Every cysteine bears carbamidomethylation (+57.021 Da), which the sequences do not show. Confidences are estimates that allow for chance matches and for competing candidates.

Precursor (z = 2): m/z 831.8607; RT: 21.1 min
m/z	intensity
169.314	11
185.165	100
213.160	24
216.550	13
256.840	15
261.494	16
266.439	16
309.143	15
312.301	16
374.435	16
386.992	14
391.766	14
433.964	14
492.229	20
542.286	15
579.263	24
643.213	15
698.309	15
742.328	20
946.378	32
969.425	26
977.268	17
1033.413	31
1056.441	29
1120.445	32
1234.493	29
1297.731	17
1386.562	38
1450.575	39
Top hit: VISENSSGM(+15.99)YSSEEK (99%)
Mass error: -1.3 ppm; Bonds covered: 8 of 14; Protein: VWFA domain-containing protein (Fjoh_2058, A5FI82); Position in protein: 1903-1917; Species: Flavobacterium johnsoniae; Order taken from the database: V1-I2, S3-E4, G8-M9, S12-K15
Peak identities:
492.229 → y4+
579.263 → y5+
742.328 → y6+
946.378 → y8+
1033.413 → y9+
1120.445 → y10+
1234.493 → y11+
1450.575 → y13+
213.160 → b2+
1056.441 → y10-CH4SO+
1386.562 → y13-CH4SO+
185.165 → a2+

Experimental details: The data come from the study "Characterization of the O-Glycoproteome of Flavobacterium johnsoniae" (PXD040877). The sample derives from Flavobacterium johnsoniae UW101. The sample: strain: UW101; extract: SDS-PAGE gel bands, trypsin digest. Digestion protease: trypsin. The data come from Orbitrap Fusion Lumos.